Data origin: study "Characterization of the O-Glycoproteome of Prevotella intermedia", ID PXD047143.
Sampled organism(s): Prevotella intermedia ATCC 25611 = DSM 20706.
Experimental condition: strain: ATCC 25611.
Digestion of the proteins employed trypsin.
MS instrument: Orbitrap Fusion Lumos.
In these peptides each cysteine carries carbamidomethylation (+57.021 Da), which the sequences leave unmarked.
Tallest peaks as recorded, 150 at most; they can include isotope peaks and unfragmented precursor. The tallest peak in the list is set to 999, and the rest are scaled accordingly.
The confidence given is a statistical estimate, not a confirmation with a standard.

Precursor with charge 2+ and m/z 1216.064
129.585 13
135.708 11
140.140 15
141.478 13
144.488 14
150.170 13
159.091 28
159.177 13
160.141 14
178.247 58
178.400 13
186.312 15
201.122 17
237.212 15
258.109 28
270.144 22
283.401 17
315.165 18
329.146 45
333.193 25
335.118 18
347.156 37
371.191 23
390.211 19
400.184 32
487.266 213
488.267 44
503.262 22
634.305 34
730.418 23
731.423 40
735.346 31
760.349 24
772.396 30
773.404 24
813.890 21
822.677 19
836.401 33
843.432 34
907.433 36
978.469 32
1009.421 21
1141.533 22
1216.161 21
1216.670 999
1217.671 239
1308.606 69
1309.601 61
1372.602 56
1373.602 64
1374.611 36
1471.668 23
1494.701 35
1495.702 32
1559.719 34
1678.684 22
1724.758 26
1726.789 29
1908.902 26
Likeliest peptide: ITSTAADGGLSVGCYAATTM(+15.99)PGWK (probable)
Formula: C104H163N27O36S2 | Calculated monoisotopic mass: 2430.1195 Da | Bonds covered: 9 of 23 | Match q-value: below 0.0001
Ions assigned: {"333.193": "y2+", "390.211": "y3+", "487.266": "y4+", "634.305": "y5+", "735.346": "y6+", "836.401": "y7+", "907.433": "y8+", "978.469": "y9+", "1141.533": "y10+", "772.396": "y7-CH4SO+", "843.432": "y8-CH4SO+", "258.109": "AAD internal", "315.165": "GGLS internal", "159.091": "immonium W", "488.267": "y4+ isotope", "773.404": "y7-CH4SO+ isotope"}